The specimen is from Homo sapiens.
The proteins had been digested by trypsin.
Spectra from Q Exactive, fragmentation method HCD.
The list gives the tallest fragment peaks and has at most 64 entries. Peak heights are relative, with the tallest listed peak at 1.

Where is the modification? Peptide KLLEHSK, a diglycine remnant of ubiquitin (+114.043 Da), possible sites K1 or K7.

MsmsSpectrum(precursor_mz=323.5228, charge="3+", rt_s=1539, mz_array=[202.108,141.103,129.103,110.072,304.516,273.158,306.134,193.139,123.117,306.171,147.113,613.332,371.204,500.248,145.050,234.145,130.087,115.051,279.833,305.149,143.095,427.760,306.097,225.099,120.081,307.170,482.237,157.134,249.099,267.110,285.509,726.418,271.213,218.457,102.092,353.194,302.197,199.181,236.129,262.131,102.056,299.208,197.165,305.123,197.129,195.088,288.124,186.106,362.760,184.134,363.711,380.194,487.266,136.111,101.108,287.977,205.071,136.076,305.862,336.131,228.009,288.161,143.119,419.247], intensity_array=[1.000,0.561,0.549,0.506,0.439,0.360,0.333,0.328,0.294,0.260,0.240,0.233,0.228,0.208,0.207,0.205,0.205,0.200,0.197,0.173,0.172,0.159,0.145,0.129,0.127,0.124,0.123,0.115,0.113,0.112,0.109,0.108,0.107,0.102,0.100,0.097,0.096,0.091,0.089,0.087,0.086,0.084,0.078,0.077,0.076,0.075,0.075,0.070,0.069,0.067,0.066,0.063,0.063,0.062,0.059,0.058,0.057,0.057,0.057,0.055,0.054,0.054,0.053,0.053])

When tested against y_1 at 147.113, y_3 at 371.204 and y_5 at 613.332, the placement at K1 holds and the placement at K7 does not. Answer: K1 (K[GG]LLEHSK).

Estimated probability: 99%
Identified fragments: y_1 at 147.113, y_2 at 234.145, y_3 at 371.204, y_3(2+) at 186.106, y_4 at 500.248, y_5 at 613.332, y_5(2+) at 307.170, y_6 at 726.418, y_6(2+) at 363.711, y_1-H2O at 129.103, y_1-NH3 at 130.087, y_3-H2O at 353.194, y_4-H2O at 482.237, int LEH at 380.194, Imm-K at 101.108, Imm-E at 102.056, Imm-H at 110.072